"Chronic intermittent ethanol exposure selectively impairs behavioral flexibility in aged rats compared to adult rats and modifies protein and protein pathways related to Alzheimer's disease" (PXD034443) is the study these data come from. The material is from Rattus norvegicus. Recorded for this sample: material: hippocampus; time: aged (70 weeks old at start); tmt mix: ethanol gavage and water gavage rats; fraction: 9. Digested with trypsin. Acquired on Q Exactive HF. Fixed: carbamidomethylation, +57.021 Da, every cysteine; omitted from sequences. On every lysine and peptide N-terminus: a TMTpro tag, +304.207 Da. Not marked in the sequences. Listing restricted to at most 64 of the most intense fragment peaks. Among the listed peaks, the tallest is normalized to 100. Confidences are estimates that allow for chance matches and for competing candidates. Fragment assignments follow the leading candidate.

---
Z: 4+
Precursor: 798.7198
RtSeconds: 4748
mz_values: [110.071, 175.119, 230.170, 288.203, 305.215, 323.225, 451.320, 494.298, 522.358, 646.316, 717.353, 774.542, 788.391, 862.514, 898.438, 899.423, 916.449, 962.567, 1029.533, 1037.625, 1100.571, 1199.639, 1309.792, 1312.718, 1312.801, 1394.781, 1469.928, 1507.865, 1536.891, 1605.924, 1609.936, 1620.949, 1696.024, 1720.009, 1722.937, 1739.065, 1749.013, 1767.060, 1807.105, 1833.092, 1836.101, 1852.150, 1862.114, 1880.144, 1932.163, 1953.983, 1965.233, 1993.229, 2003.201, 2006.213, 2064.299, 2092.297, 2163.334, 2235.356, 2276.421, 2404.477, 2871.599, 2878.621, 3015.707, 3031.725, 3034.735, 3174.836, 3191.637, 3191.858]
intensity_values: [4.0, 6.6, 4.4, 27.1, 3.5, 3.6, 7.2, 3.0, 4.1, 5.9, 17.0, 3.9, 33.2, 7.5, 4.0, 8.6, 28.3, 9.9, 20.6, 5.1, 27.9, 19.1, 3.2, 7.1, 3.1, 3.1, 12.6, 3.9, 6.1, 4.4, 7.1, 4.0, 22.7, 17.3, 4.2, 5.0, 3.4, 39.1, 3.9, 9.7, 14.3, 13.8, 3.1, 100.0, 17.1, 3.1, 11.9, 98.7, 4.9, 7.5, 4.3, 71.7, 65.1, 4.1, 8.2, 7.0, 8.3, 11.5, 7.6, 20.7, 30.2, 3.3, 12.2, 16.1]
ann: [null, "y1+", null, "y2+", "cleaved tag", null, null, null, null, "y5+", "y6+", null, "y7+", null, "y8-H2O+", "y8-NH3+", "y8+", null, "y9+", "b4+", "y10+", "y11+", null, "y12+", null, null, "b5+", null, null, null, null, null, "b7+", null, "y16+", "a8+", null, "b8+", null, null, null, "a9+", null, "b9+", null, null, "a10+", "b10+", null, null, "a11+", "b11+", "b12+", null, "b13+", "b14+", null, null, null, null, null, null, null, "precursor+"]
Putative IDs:
- NKGEKPEALIVALQAANEDLR (99%)
Modified residues: only the fixed ones; Molecular formula: C122[13C]21H242N32[15N]6O42; Calculated monoisotopic mass: 3190.8495 Da; Share of listed intensity explained: 72%; From protein: Janus kinase and microtubule interacting protein 2 (Jakmip2, A0A0G2JT21); Organism: Rattus norvegicus; Order not fixed by the main ion series: N1-E4, P6-E7, N17-D19